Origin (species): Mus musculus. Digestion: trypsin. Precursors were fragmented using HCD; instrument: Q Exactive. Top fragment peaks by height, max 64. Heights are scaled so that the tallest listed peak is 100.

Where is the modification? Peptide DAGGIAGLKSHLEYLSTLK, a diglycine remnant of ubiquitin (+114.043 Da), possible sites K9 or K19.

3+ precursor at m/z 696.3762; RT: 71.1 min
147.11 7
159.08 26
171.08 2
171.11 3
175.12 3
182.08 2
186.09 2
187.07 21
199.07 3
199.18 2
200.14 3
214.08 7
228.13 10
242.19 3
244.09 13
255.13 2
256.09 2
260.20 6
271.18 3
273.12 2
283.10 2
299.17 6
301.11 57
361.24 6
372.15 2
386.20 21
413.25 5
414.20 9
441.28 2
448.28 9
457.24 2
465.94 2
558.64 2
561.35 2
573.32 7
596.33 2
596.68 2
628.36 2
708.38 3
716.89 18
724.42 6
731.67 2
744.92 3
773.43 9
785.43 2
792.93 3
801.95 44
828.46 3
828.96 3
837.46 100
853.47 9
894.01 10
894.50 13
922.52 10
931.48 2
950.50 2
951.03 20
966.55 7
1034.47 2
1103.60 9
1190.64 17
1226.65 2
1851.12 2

y(4) at 448.28, y(7) at 853.47 and y(10) at 1190.64 can be matched with the modification on K9, but not with it on K19. The residue carrying it is K9: DAGGIAGLK(+114.04)SHLEYLSTLK.

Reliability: 99%
Ion assignments:
m/z 147.11: y(1)
m/z 159.08: a(2)
m/z 171.11: internal-GI
m/z 186.09: internal-AGG
m/z 187.07: b(2)
m/z 228.13: internal-GGI
m/z 242.19: y(2)-H2O
m/z 244.09: b(3)
m/z 260.20: y(2)
m/z 273.12: a(4)
m/z 283.10: b(4)-H2O
m/z 299.17: internal-AGGI
m/z 301.11: b(4)
m/z 361.24: y(3)
m/z 386.20: a(5)
m/z 413.25: internal-GLK(+114.04)
m/z 414.20: b(5)
m/z 448.28: y(4)
m/z 708.38: y(11)-NH3++
m/z 716.89: y(11)++
m/z 724.42: y(6)
m/z 773.43: y(12)++
m/z 792.93: y(13)-H2O++
m/z 801.95: y(13)++
m/z 828.46: y(14)-H2O++
m/z 828.96: y(14)-H2O++ M+1
m/z 837.46: y(14)++
m/z 853.47: y(7)
m/z 894.01: y(15)++
m/z 894.50: y(15)++ M+1
m/z 922.52: y(16)++
m/z 951.03: y(17)++
m/z 966.55: y(8)
m/z 1103.60: y(9)
m/z 1190.64: y(10)